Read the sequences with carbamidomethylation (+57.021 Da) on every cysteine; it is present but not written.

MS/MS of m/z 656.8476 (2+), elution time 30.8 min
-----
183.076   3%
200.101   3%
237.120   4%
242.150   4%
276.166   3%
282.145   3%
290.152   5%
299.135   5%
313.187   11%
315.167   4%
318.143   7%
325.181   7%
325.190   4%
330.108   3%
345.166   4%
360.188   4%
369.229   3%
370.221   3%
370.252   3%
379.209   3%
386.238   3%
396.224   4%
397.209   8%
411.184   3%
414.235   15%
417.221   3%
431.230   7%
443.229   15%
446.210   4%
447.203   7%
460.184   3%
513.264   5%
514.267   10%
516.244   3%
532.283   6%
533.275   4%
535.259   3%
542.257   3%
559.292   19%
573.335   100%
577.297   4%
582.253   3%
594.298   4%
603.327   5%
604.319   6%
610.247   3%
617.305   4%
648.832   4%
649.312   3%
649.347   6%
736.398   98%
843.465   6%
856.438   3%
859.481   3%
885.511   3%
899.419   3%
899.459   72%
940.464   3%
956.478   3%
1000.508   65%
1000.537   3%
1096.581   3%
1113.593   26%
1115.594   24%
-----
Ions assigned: 276.166 [y2], 573.335 [y5], 736.398 [y6], 899.459 [y7], 1000.508 [y8], 1113.593 [y9], 200.101 [b2], 313.187 [b3], 414.235 [b4], 577.297 [b5], 360.188 [y6-NH3(2+)], 183.076 [b2-NH3], 396.224 [b4-H2O], 397.209 [b4-NH3], 559.292 [b5-H2O], 386.238 [a4], 242.150 [int(QL)]
Possible identities: {"AQLTYYPTVTR": "99%"}
Formula: C60H93N15O18; Calculated mass: 1311.6823 Da; Bonds covered: 6 of 10; Source protein: ferredoxin--NADP(+) reductase (CCNA_03314, A0A0H3CCT2); Residues: 224-234; Species: Caulobacter vibrioides; Measured neutral mass: 1311.681 Da; Order not shown by the fragments: A1-Q2, P7-V9, T10-R11

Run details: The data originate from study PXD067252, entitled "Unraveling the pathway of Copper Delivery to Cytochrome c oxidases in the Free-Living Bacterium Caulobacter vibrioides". The sample originates from Caulobacter vibrioides NA1000. Recorded for this sample: strain: NA1000; material: whole cells. Proteins were digested with trypsin. Instrument for these spectra: timsTOF Pro.